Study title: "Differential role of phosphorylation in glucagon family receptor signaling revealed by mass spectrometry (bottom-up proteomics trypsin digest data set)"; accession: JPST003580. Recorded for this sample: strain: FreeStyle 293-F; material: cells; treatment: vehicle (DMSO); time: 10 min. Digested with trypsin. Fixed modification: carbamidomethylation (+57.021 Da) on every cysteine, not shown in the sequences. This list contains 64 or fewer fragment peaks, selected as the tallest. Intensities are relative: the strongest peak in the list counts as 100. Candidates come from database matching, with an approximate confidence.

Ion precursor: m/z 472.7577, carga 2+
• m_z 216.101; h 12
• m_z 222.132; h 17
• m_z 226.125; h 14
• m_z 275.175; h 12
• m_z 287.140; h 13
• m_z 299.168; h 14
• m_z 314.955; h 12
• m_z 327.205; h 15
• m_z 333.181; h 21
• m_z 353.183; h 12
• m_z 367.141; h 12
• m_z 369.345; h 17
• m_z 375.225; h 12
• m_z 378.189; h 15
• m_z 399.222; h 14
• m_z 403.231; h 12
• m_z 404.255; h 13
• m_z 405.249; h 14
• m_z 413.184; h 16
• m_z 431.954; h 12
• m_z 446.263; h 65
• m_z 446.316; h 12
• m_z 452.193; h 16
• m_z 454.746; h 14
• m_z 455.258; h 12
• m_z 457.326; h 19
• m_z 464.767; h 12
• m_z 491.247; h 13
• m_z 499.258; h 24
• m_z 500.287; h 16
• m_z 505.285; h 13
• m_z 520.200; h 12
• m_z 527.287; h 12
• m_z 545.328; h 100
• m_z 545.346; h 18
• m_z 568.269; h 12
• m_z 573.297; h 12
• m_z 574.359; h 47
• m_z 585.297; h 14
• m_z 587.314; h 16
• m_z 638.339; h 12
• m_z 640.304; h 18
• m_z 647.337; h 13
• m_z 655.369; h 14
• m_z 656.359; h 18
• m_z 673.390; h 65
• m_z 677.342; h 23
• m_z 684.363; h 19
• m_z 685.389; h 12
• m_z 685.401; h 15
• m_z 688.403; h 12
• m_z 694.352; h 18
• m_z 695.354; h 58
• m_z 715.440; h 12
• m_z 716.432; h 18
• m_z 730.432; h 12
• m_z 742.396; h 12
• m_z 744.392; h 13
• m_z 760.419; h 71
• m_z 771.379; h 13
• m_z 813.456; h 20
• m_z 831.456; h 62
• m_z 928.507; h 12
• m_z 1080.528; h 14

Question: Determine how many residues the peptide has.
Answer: Residues: 9.

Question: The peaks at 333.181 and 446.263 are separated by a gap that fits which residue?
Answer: The observed gap, 113.082, agrees with the residue mass of leucine or isoleucine (L/I), 113.084.

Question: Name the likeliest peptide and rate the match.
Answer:
1. (ac)-AASQVLGEK (99%)

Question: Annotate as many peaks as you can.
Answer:
y5: 545.328
y7: 760.419
y6: 673.390
y4: 446.263
y8: 831.456
b5: 499.258
y3: 333.181
y8-H2O: 813.456
y6-NH3: 656.359
y6-H2O: 655.369
internal VLGE: 399.222
y7-H2O: 742.396

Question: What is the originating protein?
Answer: UbiA prenyltransferase domain-containing protein 1 (UBIAD1, Q9Y5Z9), residues 2 to 10.

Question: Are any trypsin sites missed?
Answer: The peptide contains none.